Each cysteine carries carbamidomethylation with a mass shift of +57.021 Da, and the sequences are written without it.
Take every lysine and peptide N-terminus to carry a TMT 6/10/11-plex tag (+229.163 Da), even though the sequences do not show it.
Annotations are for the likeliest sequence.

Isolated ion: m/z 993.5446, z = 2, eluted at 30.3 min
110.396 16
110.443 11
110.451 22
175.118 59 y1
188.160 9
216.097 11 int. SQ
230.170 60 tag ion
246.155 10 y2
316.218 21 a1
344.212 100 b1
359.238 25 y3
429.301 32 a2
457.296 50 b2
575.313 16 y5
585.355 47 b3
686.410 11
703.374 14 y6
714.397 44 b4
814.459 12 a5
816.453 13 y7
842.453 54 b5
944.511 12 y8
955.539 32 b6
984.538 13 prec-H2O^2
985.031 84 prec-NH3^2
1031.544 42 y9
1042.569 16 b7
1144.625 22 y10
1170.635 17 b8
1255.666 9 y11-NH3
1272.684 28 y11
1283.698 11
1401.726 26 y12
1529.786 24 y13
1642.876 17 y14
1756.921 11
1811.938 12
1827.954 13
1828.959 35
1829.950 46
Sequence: NLQEQISQLQSELAR
ID confidence: firm
Lower-ranked matches: none close
Mods: only the fixed ones
Mass error: +0.1 ppm
Intensity explained: 82%
Species: Gallus gallus
Order not shown by the fragments: S11-E12

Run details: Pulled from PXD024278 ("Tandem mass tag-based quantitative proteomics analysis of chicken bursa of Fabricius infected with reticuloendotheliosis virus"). Organism: Gallus gallus. Bursa ground in liquid nitrogen, TCA/acetone precipitation, SDS lysis, trypsin digestion, TMT labelling and pooling, high-pH reversed-phase fractionation into 6 fractions; nanoLC (EASY-nLC 1000) Q Exactive Plus DDA. Experimental condition: strain: specific-pathogen-free chicken; material: bursa of Fabricius; fraction: 5. Proteins were subjected to digestion with trypsin. These are HCD spectra acquired on Q Exactive Plus.